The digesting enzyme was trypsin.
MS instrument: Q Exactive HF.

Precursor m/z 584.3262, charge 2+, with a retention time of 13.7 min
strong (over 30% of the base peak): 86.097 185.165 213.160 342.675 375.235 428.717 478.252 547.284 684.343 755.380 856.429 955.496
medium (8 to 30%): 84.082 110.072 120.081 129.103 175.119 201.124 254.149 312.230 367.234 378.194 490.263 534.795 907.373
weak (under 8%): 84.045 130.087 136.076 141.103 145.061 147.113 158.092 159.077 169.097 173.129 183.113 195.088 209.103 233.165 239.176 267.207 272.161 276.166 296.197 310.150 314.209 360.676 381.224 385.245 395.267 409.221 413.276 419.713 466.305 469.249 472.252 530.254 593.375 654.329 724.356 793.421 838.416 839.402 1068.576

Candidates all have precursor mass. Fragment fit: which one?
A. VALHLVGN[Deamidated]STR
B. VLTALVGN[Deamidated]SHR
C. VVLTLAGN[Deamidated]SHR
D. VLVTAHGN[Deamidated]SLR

Result: D, VLVTAHGN[Deamidated]SLR.

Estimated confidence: secure
Assigned peaks: imm L/I = 86.097, imm H = 110.072, y1-NH3 = 158.092, VT-CO internal = 173.129, y1 = 175.119, VT-H2O internal = 183.113, a2 = 185.165, HG internal = 195.088, VT internal = 201.124, AH internal = 209.103, b2 = 213.160, VTA-H2O internal = 254.149, VTA internal = 272.161, LVT-H2O internal = 296.197, TAH internal = 310.150, b3 = 312.230, LVT internal = 314.209, y6^2 = 342.675, y3 = 375.235, y7^2 = 378.194, LVTA internal = 385.245, b4-H2O = 395.267, VTAH internal = 409.221, b4 = 413.276, y8-H2O^2 = 419.713, y8^2 = 428.717, b5-H2O = 466.305, y9-H2O^2 = 469.249, y4-H2O = 472.252, y9^2 = 478.252, y4 = 490.263, y5-NH3 = 530.254, y10^2 = 534.795, y5 = 547.284, y6 = 684.343, y7 = 755.380, b8 = 793.421, y8-H2O = 838.416, y8-NH3 = 839.402, y8 = 856.429, y9 = 955.496, y10 = 1068.576